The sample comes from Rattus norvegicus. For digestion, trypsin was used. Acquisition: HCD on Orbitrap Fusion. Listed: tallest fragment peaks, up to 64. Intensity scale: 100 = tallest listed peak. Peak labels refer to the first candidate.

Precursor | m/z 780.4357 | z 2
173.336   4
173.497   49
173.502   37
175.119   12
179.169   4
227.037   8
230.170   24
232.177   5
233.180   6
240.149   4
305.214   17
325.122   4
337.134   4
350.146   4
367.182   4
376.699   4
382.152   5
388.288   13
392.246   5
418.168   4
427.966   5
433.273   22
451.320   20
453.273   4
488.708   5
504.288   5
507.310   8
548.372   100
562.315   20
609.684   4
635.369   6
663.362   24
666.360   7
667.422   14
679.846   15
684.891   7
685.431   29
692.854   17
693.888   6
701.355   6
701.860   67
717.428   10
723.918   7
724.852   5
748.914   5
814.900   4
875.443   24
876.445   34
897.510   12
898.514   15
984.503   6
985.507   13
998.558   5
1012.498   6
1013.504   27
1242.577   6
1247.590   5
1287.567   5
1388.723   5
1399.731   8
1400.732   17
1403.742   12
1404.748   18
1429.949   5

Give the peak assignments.
305.214: whole tag
350.146: internal PDH
433.273: b1
451.320: y1
548.372: y2
562.315: b2
635.369: a3
663.362: b3
667.422: y3-18
685.431: y3
875.443: b5
897.510: y5
984.503: a6
998.558: y6
1012.498: b6

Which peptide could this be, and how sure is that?
[TMTpro]-QETPDHPK[TMTpro] (99%)